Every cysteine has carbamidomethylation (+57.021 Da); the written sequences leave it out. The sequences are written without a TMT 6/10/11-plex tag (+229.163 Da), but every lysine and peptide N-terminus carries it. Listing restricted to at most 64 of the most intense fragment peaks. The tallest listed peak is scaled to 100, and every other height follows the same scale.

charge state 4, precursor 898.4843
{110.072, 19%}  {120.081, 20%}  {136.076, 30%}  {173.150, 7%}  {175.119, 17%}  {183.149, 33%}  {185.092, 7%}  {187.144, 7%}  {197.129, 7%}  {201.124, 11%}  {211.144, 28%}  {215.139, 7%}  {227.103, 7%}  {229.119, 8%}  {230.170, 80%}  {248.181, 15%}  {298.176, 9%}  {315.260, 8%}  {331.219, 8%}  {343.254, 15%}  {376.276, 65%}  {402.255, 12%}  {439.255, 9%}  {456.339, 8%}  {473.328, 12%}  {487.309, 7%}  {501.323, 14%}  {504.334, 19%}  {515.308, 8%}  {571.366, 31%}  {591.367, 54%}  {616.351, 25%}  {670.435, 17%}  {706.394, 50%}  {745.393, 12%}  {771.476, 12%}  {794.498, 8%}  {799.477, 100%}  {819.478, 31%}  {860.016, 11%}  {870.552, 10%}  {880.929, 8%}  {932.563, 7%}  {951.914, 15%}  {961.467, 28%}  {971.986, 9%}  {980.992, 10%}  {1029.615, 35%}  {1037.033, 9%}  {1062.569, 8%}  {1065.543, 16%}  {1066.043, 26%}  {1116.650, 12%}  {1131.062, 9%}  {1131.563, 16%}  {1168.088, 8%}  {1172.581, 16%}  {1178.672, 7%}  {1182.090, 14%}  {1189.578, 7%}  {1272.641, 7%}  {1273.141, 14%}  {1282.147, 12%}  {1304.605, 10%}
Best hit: TAVDETDIDDAIDRVTIGMTLSPLLDSQK (prob. 0.99)
Modifications: only the fixed ones | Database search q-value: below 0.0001 | Neutral mass: 3589.908 Da | Stretches of unproven order: T6-D7, I8-D9, A11-I17, T20-L21
Fragment ions:
{110.072, 19%}(?)  {120.081, 20%}(?)  {136.076, 30%}(?)  {173.150, 7%}(?)  {175.119, 17%}(?)  {183.149, 33%}(internal PL-CO)  {185.092, 7%}(internal SP)  {187.144, 7%}(internal TI-CO)  {197.129, 7%}(internal TI-H2O)  {201.124, 11%}(internal VT)  {211.144, 28%}(internal PL)  {215.139, 7%}(internal TI)  {227.103, 7%}(?)  {229.119, 8%}(internal DI)  {230.170, 80%}(cleaved tag)  {248.181, 15%}(?)  {298.176, 9%}(internal LSP)  {315.260, 8%}(?)  {331.219, 8%}(b1)  {343.254, 15%}(?)  {376.276, 65%}(y1)  {402.255, 12%}(b2)  {439.255, 9%}(internal PLLD)  {456.339, 8%}(?)  {473.328, 12%}(a3)  {487.309, 7%}(y2-NH3)  {501.323, 14%}(b3)  {504.334, 19%}(y2)  {515.308, 8%}(y7 2+)  {571.366, 31%}(?)  {591.367, 54%}(y3)  {616.351, 25%}(b4)  {670.435, 17%}(?)  {706.394, 50%}(y4)  {745.393, 12%}(b5)  {771.476, 12%}(?)  {794.498, 8%}(?)  {799.477, 100%}(?)  {819.478, 31%}(y5)  {860.016, 11%}(?)  {870.552, 10%}(?)  {880.929, 8%}(?)  {932.563, 7%}(y6)  {951.914, 15%}(?)  {961.467, 28%}(b7)  {971.986, 9%}(?)  {980.992, 10%}(?)  {1029.615, 35%}(y7)  {1037.033, 9%}(b17 2+)  {1062.569, 8%}(?)  {1065.543, 16%}(b18 2+)  {1066.043, 26%}(b18 2+ 13C)  {1116.650, 12%}(y8)  {1131.062, 9%}(b19 2+)  {1131.563, 16%}(b19 2+ 13C)  {1168.088, 8%}(?)  {1172.581, 16%}(b20-H2O 2+)  {1178.672, 7%}(?)  {1182.090, 14%}(?)  {1189.578, 7%}(b9)  {1272.641, 7%}(b22-H2O 2+)  {1273.141, 14%}(b22-NH3 2+)  {1282.147, 12%}(?)  {1304.605, 10%}(b10)

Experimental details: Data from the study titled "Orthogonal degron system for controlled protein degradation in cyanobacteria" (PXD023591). Material from Synechococcus elongatus PCC 7942 = FACHB-805 was analysed. Sample details: strain: PCC 7942; method: TMT labelling, nanoLC-MS/MS Q Exactive HF-X, HCD DDA; mixed conditions: uninduced, 2 h induced, 4 h induced degron system (3 replicates each). Protein digestion was performed with trypsin.